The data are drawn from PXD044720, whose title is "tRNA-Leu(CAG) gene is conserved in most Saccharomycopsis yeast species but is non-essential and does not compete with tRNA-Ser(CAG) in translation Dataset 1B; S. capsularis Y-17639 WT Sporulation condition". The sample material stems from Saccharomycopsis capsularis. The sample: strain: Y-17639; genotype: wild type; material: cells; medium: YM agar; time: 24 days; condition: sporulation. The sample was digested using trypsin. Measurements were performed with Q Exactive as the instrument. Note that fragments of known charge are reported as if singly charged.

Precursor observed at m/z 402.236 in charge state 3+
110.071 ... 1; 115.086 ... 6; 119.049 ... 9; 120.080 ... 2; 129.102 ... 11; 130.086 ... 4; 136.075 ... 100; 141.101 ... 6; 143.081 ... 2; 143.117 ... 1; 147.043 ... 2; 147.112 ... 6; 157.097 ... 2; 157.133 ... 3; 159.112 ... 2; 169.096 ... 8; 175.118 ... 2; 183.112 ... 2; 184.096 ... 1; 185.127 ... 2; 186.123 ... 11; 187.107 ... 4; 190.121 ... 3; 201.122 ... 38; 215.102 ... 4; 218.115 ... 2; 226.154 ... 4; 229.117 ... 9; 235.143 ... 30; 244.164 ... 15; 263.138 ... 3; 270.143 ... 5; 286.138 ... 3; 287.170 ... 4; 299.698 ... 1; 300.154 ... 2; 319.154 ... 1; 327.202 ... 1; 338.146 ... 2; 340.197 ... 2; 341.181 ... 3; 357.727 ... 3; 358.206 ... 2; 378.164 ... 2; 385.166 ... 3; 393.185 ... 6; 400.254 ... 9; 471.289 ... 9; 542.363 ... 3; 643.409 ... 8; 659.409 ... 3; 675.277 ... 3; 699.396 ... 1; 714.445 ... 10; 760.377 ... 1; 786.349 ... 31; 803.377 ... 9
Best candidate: YVDLATK(cam)IPK (confidence 75%)
Explained peaks:
m/z 129.102: y1-H2O
m/z 130.086: y1-NH3
m/z 136.075: imm. Y
m/z 147.112: y1
m/z 157.133: int. LA-CO
m/z 185.127: int. LA
m/z 187.107: int. VD-CO
m/z 201.122: int. DL-CO
m/z 215.102: int. VD
m/z 226.154: y2-H2O
m/z 229.117: int. DL
m/z 235.143: a2
m/z 244.164: y2
m/z 263.138: b2
m/z 287.170: int. TK(cam)
m/z 300.154: int. DLA
m/z 340.197: int. ATK(cam)-H2O
m/z 357.727: y6++
m/z 358.206: int. ATK(cam)
m/z 378.164: b3
m/z 400.254: int. TK(cam)I
m/z 471.289: int. LATK(cam)
m/z 542.363: y4
m/z 643.409: y5
m/z 714.445: y6